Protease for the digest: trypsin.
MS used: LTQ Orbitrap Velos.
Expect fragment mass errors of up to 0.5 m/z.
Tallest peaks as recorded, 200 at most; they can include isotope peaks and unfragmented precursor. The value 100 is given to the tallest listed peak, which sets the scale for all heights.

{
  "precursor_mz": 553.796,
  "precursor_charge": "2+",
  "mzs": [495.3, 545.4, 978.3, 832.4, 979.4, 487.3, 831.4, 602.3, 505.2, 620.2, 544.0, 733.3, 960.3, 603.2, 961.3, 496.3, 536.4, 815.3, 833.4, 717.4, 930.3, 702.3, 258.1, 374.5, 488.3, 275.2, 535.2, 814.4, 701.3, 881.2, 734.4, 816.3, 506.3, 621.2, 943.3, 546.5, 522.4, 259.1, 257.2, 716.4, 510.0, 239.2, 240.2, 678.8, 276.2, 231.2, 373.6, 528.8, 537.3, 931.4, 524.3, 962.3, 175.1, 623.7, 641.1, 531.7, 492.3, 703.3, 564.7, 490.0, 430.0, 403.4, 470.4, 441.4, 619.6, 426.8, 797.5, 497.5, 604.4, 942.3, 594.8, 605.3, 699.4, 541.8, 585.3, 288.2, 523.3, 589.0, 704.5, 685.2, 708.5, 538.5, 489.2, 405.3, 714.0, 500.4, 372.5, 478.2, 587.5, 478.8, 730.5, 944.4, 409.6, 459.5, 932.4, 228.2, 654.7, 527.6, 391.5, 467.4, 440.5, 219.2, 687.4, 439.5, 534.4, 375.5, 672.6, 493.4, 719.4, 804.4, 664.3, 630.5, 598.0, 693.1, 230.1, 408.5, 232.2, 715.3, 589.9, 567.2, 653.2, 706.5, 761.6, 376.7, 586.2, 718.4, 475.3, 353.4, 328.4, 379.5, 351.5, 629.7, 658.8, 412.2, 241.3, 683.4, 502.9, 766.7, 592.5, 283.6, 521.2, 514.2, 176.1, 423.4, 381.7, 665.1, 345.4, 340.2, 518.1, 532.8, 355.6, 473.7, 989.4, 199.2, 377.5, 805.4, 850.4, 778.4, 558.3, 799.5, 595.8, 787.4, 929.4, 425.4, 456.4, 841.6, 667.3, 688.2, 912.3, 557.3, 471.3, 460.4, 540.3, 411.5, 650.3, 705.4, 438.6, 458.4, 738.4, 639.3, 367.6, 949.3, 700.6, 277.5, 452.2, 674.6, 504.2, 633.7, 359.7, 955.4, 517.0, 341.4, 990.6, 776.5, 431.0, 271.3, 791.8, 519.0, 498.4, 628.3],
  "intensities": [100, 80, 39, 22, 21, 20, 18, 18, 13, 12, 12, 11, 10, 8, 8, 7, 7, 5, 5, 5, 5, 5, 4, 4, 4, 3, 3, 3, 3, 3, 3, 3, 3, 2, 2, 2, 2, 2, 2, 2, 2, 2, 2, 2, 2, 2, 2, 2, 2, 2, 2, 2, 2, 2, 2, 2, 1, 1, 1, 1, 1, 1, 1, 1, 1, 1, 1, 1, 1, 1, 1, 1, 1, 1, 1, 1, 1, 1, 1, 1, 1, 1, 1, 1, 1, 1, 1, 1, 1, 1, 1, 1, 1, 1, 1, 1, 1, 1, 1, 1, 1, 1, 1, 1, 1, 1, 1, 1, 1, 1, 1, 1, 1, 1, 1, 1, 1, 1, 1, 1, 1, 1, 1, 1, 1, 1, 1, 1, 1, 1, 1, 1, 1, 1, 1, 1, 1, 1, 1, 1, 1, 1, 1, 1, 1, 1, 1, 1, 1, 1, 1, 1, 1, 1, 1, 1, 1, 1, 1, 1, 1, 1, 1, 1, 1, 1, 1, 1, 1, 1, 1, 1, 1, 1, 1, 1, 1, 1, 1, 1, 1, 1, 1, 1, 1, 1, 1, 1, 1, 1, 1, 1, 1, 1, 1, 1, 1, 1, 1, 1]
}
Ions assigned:
- y(2)+, 275.2
- y(4)+, 487.3
- y(5)+, 602.3
- y(6)+, 717.4
- y(7)+, 831.4
- y(8)+, 978.3
- b(4)+, 505.2
- b(5)+, 620.2
- b(6)+, 733.3
- b(7)+, 832.4
- b(8)+, 960.3
- b(6)-NH3+, 716.4
- b(7)-NH3+, 815.3
- b(8)-NH3+, 943.3
- b(4)+ M+1, 506.3
- b(5)+ M+1, 621.2
- y(6)+ M+1, 718.4
- b(6)+ M+1, 734.4
- b(7)-NH3+ M+1, 816.3
- b(7)+ M+1, 833.4
- b(8)-NH3+ M+1, 944.4
- b(8)+ M+1, 961.3
- y(8)+ M+1, 979.4
Peptide: KFNDDIVQK (firm, 99%)
Modifications: none; Elemental formula: C49H79N13O16; Share of listed intensity explained: 37%; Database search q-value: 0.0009; Residues the ladder does not order: none